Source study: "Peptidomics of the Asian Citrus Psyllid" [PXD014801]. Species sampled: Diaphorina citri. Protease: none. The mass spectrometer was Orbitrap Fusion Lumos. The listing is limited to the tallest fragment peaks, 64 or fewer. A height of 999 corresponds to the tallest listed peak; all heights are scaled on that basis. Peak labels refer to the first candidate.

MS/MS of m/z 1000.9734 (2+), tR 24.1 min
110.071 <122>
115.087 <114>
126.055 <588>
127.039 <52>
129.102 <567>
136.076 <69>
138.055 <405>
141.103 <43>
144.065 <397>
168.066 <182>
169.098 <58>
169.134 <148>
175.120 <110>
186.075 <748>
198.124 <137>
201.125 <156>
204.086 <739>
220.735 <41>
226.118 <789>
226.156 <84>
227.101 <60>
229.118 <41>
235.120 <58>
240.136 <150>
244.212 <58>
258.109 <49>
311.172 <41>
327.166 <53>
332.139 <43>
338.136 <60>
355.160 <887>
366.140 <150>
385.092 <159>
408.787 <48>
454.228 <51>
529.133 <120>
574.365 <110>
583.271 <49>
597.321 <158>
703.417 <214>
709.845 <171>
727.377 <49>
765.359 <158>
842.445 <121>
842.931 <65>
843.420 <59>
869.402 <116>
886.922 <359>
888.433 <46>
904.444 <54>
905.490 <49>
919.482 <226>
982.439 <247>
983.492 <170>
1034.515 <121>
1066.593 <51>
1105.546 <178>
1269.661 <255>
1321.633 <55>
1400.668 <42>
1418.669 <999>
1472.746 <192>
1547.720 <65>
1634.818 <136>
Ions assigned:
ion	m/z
y1 +R	175.120
y5	574.365
y6 +E	703.417
y8 +TD	919.482
y9 +D	1034.515
y10 +A	1105.546
y12 +SE	1321.633
y13 +P	1418.669
y13++	709.845
y14 +E	1547.720
y16++ +PQ	886.922
b2 +DL	229.118
b4 +PQ	454.228
b5 +E	583.271
y13-H2O	1400.668
y14-H2O++	765.359
a2	201.125
internal PQE	355.160
Proposed sequence: DLPQEPSEADTDESKAIR (prob. 99%)
Modified residues: none
Theoretical neutral mass: 1999.9334 Da
Precursor error: -0.6 ppm
Matched intensity: 33%
Backbone bonds with an ion: 10 of 17
Protein match: Neprilysin-2-like (LOC103520151, A0A3Q0JFC5)
Position in protein: 99-116
Measured neutral mass: 1999.932 Da
Stretches of unproven order: D1-L2, P3-Q4, S7-E8, T11-D12, S14-I17